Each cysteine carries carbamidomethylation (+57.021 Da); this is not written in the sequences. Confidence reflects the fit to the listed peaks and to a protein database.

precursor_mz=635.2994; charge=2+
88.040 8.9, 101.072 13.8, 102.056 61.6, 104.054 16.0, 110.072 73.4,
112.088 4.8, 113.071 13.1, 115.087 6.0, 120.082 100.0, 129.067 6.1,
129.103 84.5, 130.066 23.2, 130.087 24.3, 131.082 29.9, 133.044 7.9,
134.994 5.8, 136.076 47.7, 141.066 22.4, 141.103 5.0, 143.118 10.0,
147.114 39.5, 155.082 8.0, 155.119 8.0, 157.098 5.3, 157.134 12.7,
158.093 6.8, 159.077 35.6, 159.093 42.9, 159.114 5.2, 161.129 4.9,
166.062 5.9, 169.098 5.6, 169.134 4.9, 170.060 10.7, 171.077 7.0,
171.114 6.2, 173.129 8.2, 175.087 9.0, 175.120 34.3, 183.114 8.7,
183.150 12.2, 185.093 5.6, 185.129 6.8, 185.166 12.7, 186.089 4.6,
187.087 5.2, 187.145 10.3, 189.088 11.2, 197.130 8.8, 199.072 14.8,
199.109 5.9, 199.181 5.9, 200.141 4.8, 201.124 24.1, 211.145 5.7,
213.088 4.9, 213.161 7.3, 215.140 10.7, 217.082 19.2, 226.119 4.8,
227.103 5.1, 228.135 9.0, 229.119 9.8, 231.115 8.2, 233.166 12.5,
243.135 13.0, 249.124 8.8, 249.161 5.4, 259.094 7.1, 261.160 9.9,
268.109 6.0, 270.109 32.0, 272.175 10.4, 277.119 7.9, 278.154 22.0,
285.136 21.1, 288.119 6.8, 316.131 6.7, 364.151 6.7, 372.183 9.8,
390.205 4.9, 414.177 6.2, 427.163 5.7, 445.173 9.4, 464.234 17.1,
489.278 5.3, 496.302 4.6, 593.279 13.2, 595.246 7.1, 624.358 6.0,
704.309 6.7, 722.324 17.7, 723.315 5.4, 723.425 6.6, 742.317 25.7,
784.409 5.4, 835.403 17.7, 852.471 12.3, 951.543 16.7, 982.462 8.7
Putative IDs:
1. ASEFLEEWMK - confident
Modified residues: none
Calculated mass: 1268.5747 Da
Precursor mass error: +7.5 ppm
Intensity explained: 43%
Backbone bonds with an ion: 8 of 9
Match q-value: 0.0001
Peak labels: immonium E at 102.056, immonium M at 104.054, immonium F at 120.082, y1-H2O at 129.103, y1-NH3 at 130.087, a2 at 131.082, b2-H2O at 141.066, y1 at 147.114, b2 at 159.077, immonium W at 159.093, b3-H2O at 270.109, y2 at 278.154, b3 at 288.119, internal-SEF at 364.151, internal-EFL at 390.205, internal-EEW-H2O at 427.163, internal-EEW at 445.173, y3 at 464.234, y4 at 593.279, y5-H2O at 704.309, y5 at 722.324, y6 at 835.403, y7 at 982.462

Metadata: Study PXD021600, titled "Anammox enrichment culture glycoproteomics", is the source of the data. The study covers Candidatus Kuenenia stuttgartensis and Candidatus Brocadia sapporoensis. Recorded for this sample: material: enrichment culture biomass. Digestion: trypsin. Run on Q Exactive, fragmented with HCD.